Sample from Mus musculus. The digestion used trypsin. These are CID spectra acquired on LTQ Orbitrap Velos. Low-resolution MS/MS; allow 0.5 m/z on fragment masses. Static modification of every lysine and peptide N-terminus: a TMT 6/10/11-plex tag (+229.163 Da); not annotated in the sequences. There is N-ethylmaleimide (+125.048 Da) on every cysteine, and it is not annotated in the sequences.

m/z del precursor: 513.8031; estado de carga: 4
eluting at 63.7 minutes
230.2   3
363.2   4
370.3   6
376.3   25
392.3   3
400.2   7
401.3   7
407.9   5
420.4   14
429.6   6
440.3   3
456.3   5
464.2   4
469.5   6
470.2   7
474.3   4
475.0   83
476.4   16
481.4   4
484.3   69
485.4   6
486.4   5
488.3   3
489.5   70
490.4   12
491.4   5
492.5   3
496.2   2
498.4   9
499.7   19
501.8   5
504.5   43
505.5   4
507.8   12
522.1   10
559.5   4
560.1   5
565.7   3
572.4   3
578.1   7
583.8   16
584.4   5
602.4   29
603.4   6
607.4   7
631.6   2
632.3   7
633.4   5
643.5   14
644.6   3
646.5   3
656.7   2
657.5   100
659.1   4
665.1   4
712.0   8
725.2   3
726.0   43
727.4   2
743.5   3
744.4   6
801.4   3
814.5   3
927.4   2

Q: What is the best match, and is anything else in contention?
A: RPLQDVCFHLLK [0.99]

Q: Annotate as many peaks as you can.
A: 657.5: b8^2, 489.5: y2, 484.3: b9^3, 726.0: b9^2, 602.4: y3, 376.3: y1, 583.8: b7^2, 420.4: b5^2, 490.4: y2 iso1, 522.1: b10^3, 607.4: y7^2, 603.4: y3 iso1

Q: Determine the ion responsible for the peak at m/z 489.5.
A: m/z 489.5 is labelled y2, which refers to the last 2 residues (LK), charge 1+.